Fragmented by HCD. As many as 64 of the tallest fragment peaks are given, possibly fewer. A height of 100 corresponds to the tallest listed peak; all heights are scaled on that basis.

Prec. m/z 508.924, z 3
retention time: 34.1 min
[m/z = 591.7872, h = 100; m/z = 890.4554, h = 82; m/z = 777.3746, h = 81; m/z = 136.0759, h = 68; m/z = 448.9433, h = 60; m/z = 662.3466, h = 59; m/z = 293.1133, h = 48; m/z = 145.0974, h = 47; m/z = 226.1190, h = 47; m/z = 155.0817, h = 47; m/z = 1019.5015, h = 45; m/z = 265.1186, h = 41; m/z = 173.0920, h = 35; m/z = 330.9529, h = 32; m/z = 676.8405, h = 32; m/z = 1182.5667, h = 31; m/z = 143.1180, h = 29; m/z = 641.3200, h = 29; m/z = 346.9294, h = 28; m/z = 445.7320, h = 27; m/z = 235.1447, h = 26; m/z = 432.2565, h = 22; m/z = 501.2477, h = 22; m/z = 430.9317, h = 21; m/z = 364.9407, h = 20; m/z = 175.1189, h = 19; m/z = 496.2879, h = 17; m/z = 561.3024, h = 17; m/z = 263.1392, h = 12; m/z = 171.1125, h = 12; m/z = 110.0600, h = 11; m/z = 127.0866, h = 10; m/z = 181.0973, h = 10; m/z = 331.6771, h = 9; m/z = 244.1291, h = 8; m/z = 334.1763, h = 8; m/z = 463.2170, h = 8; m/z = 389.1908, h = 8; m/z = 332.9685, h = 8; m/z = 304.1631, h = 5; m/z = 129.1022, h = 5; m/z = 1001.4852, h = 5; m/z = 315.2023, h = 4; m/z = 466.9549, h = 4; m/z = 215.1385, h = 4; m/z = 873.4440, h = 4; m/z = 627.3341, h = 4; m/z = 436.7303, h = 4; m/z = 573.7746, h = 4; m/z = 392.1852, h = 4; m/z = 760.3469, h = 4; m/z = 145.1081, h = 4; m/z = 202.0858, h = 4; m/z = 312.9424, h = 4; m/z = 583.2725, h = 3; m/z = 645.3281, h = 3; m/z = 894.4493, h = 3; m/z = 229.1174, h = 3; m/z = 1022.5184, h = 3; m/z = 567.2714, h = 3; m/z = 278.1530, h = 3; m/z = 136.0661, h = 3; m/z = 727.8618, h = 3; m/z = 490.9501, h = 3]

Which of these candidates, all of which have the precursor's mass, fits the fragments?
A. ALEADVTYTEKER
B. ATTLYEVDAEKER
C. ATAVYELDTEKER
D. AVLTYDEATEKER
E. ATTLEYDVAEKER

Which one? C, ATAVYELDTEKER.

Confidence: 99%
What each peak is: immonium Y 136.0759, internal-AV-28 143.1180, a2 145.0974, b2-18 155.0817, internal-AV 171.1125, b2 173.0920, y1 175.1189, b3-18 226.1190, internal-LD 229.1174, internal-VY-28 235.1447, b3 244.1291, internal-VY 263.1392, internal-YE-28 265.1186, internal-YE 293.1133, y2 304.1631, y5(2+) 331.6771, internal-AVY 334.1763, y6(2+) 389.1908, y3 432.2565, y7-18(2+) 436.7303, y7(2+) 445.7320, internal-AVYE 463.2170, y8-18(2+) 501.2477, y4 561.3024, y9-17(2+) 583.2725, y9(2+) 591.7872, y10(2+) 641.3200, y5 662.3466, y11(2+) 676.8405, y6-17 760.3469, y6 777.3746, y7 890.4554, y8-18 1001.4852, y8 1019.5015, y9 1182.5667